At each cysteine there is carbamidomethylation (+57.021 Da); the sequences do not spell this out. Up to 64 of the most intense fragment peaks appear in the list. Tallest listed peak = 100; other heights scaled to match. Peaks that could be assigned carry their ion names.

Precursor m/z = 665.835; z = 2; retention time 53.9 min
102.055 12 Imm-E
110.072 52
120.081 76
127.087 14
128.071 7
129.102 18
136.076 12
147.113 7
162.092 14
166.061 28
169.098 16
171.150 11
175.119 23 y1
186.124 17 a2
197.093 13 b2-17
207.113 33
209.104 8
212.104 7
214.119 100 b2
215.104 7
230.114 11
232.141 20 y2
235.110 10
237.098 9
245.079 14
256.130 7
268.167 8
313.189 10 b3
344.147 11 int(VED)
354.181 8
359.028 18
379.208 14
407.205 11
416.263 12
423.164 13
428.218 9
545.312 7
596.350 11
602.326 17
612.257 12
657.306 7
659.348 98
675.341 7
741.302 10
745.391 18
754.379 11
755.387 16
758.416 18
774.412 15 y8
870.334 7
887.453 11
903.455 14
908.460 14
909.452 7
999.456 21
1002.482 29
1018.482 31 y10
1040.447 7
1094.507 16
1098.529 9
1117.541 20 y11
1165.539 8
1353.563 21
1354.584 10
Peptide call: VNVEDAGGE[Methyl]TLGR (0.30); or VNVDEAGGE[Methyl]TLGR (0.05)
Two adjacent residues could be the other way round.
Measured neutral mass: 1329.655 Da

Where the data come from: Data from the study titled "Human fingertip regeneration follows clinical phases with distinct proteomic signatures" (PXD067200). Sample species: Homo sapiens. Human fingertip amputations were treated with a silicone finger cap with a reservoir from which wound fluid was collected at regular intervals during regeneration. Wound fluid proteomes were profiled by gel-based LC-MS/MS to characterize four clinically defined regeneration phases (coagulation, hypergranulation, proliferation, epithelialization). Each wound fluid sample was separated on a gel and cut into several regions that were measured separately. Proteins were subjected to digestion with trypsin. Data acquired on Q Exactive HF.